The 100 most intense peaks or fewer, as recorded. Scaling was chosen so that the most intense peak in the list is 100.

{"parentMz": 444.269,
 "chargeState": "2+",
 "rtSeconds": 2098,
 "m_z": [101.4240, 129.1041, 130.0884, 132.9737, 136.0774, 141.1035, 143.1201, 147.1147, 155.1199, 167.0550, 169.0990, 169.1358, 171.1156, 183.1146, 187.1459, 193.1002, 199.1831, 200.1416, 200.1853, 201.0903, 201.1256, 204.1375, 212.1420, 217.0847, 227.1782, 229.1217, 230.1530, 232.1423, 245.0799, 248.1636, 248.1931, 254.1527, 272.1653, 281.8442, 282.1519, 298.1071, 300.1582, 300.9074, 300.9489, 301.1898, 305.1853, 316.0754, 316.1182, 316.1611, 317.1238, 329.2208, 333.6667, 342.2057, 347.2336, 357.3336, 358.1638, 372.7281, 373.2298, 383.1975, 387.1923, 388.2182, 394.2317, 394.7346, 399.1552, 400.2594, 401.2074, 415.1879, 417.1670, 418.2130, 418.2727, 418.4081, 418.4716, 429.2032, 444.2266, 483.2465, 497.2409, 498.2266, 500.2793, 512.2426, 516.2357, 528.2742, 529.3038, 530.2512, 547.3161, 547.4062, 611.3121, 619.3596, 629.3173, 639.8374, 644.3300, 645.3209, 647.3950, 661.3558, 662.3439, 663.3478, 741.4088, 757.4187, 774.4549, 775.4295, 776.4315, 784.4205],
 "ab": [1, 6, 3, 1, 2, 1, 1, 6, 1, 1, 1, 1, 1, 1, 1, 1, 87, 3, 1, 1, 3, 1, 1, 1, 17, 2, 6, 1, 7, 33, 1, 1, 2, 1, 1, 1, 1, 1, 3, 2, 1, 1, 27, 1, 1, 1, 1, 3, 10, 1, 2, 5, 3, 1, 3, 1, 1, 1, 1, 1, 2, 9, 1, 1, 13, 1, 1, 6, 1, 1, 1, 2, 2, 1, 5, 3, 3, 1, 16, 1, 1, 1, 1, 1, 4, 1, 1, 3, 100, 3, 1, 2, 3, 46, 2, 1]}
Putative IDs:
#1 LLNEIGTK 99%
PTMs: none
Explained intensity: 41%
Bond coverage: 6 of 7
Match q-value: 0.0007
Order not shown by the fragments: none
Fragment ions: y1-H2O+ at 129.1041, y1-NH3+ at 130.0884, int IG-CO at 143.1201, y1+ at 147.1147, int IG at 171.1156, a2+ at 199.1831, a2+ 13C at 200.1853, y4-NH3++ at 201.1256, b2+ at 227.1782, y2-H2O+ at 230.1530, y2+ at 248.1636, int IGT-H2O at 254.1527, int IGT at 272.1653, int EIG at 300.1582, y3+ at 305.1853, y4-H2O+ at 400.2594, int EIGT at 401.2074, y4+ at 418.2727, y5-H2O+ at 529.3038, y5+ at 547.3161, y6-NH3+ at 644.3300, y6+ at 661.3558, y7-NH3+ at 757.4187
Looks chimeric with: LLDEAVTK (2+, m/z 444.76): b3+ at 342.2057, y3+ at 347.2336, y6+ at 662.3439, y7+ at 775.4295

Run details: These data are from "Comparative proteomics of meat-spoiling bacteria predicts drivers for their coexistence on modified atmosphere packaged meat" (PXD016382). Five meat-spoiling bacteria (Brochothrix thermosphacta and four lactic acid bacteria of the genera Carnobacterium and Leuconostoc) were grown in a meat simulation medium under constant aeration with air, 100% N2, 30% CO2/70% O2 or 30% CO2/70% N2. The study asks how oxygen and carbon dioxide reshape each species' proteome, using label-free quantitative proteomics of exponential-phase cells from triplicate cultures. The protease here was trypsin. Fragmentation by HCD; spectra measured on Q Exactive HF-X.